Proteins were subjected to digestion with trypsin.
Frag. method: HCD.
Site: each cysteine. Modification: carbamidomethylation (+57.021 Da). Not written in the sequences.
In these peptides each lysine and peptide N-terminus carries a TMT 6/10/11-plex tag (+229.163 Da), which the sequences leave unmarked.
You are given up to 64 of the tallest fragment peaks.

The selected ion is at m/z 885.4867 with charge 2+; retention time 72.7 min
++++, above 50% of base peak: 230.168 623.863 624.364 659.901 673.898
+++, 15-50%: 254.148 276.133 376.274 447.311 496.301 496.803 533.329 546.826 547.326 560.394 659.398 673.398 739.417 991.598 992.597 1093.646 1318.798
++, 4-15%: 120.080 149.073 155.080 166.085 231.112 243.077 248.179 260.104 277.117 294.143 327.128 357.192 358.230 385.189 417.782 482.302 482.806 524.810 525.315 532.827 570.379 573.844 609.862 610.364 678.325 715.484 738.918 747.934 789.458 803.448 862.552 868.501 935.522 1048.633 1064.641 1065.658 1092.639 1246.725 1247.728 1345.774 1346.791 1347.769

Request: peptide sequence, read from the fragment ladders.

From precursor m/z 885.4867 and charge 2+, the neutral mass comes to 1768.959 Da.

Start at 19.018 (water plus a proton) and follow the y series from the C-terminus:
y1 166.085: +147.067 = F
y2 294.143: +128.058 = Q
y? 678.325: +384.182 = an unread stretch
MH+ - last y ion: 1091.64 = an unread stretch

b series, read from the N-terminus, beginning at a proton (1.007):
b1 358.230: +357.223 = Q with the terminal +229.16
b2 715.484: +357.254 = K(+229.16)
b3 862.552: +147.068 = F
b4 991.598: +129.046 = E
b5 1092.639: +101.041 = T
b7 1246.725: +154.086 = a gap consistent with G + P
b8 1345.774: +99.049 = V
Gap from the last b ion to MH+ - H2O: 406.18 = an unread stretch

b 1345.774 plus y 294.143 differs from the neutral mass plus two protons by 131.06 = M

The steps fix QKFET[154.086 Da]VMQF, where a mass stands for residues that they leave open.

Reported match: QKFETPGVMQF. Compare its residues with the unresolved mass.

154.086 = PG (calculated 154.074)
The peptide's calculated mass is 1768.959 Da.

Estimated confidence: high
What each peak is:
120.08	F immonium
166.09	y1
230.17	cleaved tag
254.15	internal-PGV
276.13	y2-H2O
277.12	y2-NH3
294.14	y2
358.23	b1
385.19	internal-PGVM
546.83	b5^2
623.86	b7^2
673.40	b8^2
678.33	y6
715.48	b2
738.92	b9^2
862.55	b3
991.60	b4
992.60	b4 iso1
1064.64	a5
1092.64	b5
1246.73	b7
1247.73	b7 iso1
1345.77	b8